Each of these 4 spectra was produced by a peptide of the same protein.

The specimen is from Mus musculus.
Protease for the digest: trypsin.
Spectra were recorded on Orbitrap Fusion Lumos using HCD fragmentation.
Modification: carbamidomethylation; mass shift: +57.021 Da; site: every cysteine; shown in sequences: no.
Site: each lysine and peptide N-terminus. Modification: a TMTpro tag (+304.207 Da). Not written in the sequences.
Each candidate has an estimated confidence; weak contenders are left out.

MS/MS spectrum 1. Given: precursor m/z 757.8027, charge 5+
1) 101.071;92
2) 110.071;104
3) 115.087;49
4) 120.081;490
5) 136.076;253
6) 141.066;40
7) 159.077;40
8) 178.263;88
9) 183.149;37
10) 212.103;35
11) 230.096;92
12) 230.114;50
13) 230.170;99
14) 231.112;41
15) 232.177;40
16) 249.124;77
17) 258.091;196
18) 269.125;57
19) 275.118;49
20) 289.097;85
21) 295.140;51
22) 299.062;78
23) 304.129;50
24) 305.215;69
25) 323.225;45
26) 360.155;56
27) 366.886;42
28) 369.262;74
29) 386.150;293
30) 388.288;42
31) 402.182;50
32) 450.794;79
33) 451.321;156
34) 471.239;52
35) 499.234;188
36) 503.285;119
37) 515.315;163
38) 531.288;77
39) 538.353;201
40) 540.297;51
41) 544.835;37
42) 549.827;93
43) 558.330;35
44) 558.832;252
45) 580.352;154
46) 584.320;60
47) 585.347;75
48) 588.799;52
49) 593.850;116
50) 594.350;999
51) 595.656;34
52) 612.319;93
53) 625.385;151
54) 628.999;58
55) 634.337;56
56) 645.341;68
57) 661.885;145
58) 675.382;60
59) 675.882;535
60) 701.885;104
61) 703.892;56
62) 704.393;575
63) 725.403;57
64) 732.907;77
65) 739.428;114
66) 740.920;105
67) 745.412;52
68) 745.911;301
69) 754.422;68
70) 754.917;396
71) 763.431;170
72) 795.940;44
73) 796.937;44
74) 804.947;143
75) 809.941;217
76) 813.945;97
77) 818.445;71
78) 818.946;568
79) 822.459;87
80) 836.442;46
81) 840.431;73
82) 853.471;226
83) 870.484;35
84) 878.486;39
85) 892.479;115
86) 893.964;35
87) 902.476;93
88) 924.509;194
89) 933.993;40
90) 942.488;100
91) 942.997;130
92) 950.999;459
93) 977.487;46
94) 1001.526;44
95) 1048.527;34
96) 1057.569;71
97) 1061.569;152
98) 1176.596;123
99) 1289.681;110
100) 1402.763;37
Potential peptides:
1. KYESAYGTQFTPCQLLLDHANNSSK - 0.99
Assigned peaks: 101.071 = imm. Q, 110.071 = imm. H, 120.081 = imm. F, 136.076 = imm. Y, 141.066 = int(SA-H2O), 159.077 = int(SA), 212.103 = int(TQ-H2O), 230.096 = int(PC-CO), 230.114 = int(TQ), 231.112 = int(FT-H2O), 249.124 = int(FT), 258.091 = int(PC), 289.097 = int(CQ), 305.215 = tag ion, 369.262 = b1++, 386.150 = int(PCQ), 402.182 = int(CQL), 450.794 = b2++, 451.321 = y1, 499.234 = int(PCQL), 515.315 = b3++, 531.288 = y7++, 538.353 = y2, 549.827 = b4-H2O++, 558.832 = b4++, 585.347 = b5-H2O++, 588.799 = y8++, 594.350 = b5++, 612.319 = int(PCQLL), 625.385 = y3, 634.337 = y14+++, 645.341 = y9++, 675.882 = b6++, 701.885 = y10++, 704.393 = b7++, 725.403 = int(PCQLLL), 739.428 = y4, 745.911 = b8-H2O++, 754.917 = b8++, 809.941 = b9-H2O++, 813.945 = y12-NH3++, 818.946 = b9++, 822.459 = y12++, 836.442 = y5-NH3, 853.471 = y5, 892.479 = b10++, 893.964 = y13-NH3++, 902.476 = y13++, 924.509 = y6, 933.993 = b11-H2O++, 942.488 = y14-NH3++, 942.997 = b11++, 950.999 = y14++, 1001.526 = y15++, 1061.569 = y7, 1176.596 = y8, 1289.681 = y9, 1402.763 = y10

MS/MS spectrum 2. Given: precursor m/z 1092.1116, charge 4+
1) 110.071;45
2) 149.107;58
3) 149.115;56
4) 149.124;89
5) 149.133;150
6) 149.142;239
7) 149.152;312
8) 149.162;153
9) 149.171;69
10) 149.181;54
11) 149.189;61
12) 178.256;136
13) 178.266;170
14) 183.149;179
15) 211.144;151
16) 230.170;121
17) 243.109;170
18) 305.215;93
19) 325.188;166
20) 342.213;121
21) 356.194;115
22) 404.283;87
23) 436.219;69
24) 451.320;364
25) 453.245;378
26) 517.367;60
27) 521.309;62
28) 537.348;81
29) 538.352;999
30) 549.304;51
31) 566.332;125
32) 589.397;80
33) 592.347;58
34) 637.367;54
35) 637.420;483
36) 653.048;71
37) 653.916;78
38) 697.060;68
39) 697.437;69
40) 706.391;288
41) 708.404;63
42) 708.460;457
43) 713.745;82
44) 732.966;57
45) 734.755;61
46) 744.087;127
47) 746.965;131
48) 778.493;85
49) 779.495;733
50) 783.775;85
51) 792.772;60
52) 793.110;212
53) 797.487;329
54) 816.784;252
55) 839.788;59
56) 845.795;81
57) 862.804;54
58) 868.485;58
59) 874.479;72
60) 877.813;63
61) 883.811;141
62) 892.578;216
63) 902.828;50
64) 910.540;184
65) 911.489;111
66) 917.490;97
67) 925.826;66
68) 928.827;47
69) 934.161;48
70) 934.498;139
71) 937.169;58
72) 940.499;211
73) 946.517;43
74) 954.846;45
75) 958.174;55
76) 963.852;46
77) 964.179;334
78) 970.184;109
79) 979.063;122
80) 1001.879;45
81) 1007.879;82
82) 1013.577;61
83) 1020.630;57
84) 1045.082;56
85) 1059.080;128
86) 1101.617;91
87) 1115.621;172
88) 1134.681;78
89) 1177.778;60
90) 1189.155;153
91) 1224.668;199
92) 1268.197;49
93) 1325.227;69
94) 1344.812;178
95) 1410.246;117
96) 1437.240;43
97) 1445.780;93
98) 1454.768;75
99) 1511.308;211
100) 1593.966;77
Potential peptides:
1. VLKEVESVTPEHCIFASNTSALPINQIAAVSK - 0.99
Assigned peaks: 110.071 = imm. H, 183.149 = int(LP-CO), 211.144 = int(LP), 243.109 = int(NQ), 305.215 = tag ion, 325.188 = int(PIN), 356.194 = int(INQ), 404.283 = b1, 451.320 = y1, 453.245 = int(PINQ), 517.367 = b2, 538.352 = y2, 566.332 = int(PINQI), 589.397 = b5++, 637.367 = int(PINQIA), 637.420 = y3, 653.048 = b12+++, 653.916 = b6++, 697.437 = b7++, 706.391 = b13+++, 708.460 = y4, 744.087 = b14+++, 746.965 = b8++, 779.495 = y5, 793.110 = b15+++, 797.487 = b9++, 816.784 = b16+++, 845.795 = b17+++, 883.811 = b18+++, 892.578 = y6, 910.540 = b11++, 917.490 = b19+++, 946.517 = b20+++, 970.184 = b21+++, 979.063 = b12++, 1007.879 = b22+++, 1020.630 = y7, 1059.080 = b13++, 1115.621 = b14++, 1134.681 = y8, 1177.778 = b5, 1189.155 = b15++, 1224.668 = b16++, 1268.197 = b17++, 1325.227 = b18++, 1344.812 = y10, 1410.246 = b20-H2O++, 1437.240 = y24++, 1445.780 = b21-H2O++, 1454.768 = b21++, 1511.308 = b22++, 1593.966 = b9

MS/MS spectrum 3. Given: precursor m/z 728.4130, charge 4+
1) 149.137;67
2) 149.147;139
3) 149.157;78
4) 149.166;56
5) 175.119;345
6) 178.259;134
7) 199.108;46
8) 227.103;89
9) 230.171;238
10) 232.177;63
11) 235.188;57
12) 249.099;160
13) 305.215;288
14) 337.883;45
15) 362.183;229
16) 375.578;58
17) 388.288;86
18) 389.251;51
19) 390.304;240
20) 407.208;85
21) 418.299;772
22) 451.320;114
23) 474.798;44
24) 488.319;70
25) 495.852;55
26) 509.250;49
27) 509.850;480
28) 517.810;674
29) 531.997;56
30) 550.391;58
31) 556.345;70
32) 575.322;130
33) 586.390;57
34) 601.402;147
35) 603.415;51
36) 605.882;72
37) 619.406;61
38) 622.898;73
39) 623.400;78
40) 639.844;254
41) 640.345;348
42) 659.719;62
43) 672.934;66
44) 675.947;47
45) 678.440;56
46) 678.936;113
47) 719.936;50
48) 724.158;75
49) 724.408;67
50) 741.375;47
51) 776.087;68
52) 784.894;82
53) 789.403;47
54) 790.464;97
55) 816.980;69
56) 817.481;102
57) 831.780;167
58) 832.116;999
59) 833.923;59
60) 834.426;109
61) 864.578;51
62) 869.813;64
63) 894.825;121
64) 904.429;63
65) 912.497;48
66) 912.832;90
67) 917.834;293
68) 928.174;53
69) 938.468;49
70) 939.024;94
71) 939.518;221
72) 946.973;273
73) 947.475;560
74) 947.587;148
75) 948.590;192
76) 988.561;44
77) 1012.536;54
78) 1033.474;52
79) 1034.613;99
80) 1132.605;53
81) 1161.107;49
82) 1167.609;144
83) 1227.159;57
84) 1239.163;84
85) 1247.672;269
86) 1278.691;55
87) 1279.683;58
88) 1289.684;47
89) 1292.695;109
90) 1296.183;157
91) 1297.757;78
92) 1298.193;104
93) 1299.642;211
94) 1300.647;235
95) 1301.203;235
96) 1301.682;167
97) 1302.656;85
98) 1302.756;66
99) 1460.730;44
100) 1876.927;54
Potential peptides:
1. LPAKPEVSSDEDVQYRVITR - 0.99
Assigned peaks: 175.119 = y1, 305.215 = tag ion, 389.251 = y3, 390.304 = a1, 418.299 = b1, 488.319 = y4, 509.850 = b4++, 517.810 = y8++, 575.322 = y9++, 586.390 = b3, 601.402 = int(PAK), 622.898 = b6++, 623.400 = b6++ isotope, 639.844 = y10++, 640.345 = y10++ isotope, 724.158 = parent-NH3++++, 724.408 = parent-NH3++++ isotope, 790.464 = y6-NH3, 816.980 = b10++, 817.481 = b10++ isotope, 831.780 = y19+++, 833.923 = y14++, 834.426 = y14++ isotope, 938.468 = y16-NH3++, 946.973 = y16++, 947.475 = y16++ isotope, 1034.613 = y8, 1132.605 = y9-NH3, 1278.691 = y10

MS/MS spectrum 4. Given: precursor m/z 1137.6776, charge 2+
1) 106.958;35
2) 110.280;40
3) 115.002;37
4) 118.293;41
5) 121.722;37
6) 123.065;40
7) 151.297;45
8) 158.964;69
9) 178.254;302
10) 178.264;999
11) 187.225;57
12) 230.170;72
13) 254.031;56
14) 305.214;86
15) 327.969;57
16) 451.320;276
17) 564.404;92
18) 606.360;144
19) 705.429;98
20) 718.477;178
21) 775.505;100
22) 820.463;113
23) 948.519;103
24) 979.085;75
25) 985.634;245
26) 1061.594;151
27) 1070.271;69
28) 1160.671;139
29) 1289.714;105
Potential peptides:
1. MGLVDQLVEPLGPGIK - 0.99
Assigned peaks: 305.214 = tag ion, 451.320 = y1, 564.404 = y2, 606.360 = b3, 705.429 = b4, 718.477 = y4, 775.505 = y5, 820.463 = b5, 948.519 = b6, 985.634 = y7, 1061.594 = b7, 1160.671 = b8, 1289.714 = b9

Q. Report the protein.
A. Trifunctional enzyme subunit alpha, mitochondrial (Hadha, Q8BMS1).

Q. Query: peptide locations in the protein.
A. MGLVDQLVEPLGPGIK (215-230), VLKEVESVTPEHCIFASNTSALPINQIAAVSK (458-489), LPAKPEVSSDEDVQYRVITR (661-680), KYESAYGTQFTPCQLLLDHANNSSK (735-759).

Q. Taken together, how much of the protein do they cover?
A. 93 of the 763 residues, or 12%.